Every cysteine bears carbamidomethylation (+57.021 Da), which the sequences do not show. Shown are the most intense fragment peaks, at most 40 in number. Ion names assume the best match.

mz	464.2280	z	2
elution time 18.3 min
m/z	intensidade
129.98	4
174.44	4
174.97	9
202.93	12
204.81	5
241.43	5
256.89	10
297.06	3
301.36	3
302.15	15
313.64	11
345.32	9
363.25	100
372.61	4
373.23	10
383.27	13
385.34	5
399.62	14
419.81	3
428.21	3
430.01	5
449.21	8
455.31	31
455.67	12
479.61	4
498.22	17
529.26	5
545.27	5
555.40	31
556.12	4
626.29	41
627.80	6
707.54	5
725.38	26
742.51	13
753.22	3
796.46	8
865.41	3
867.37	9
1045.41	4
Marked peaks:
y3 +HAR: 383.27
y4 +D: 498.22
y5 +G: 555.40
y6 +A: 626.29
y6++: 313.64
y7 +V: 725.38
y7++: 363.25
y8 +A: 796.46
b2 +MA: 202.93
b3 +V: 302.15
b4 +A: 373.23
b6 +GD: 545.27
b8 +HA: 753.22
a2 or y1: 174.97
parent-H2O++: 455.31
Top candidate: MAVAGDHAR
Match confidence: 0.99
Chemical formula: C37H62N14O12S; Calculated mass: 926.4392 Da; Share of listed intensity explained: 69%; Source protein: Anaerobic cobalt chelatase (dnm_048060, A0A975BN45); Measured neutral mass: 926.441 Da; Cleavage: one end was not made by the enzyme; Order not fixed by the main ion series: H7-A8

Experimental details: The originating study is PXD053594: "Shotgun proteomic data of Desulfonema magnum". Organism: Desulfonema magnum str. Montpellier. Conditions of this sample: material: cells; medium: fumarate; extract: whole-cell lysate, in-solution tryptic digest (shotgun). Protease for the digest: trypsin. The experiment used Bruker Daltonics amaZon series as its mass spectrometer. Fragment m/z values are accurate only to about 0.5.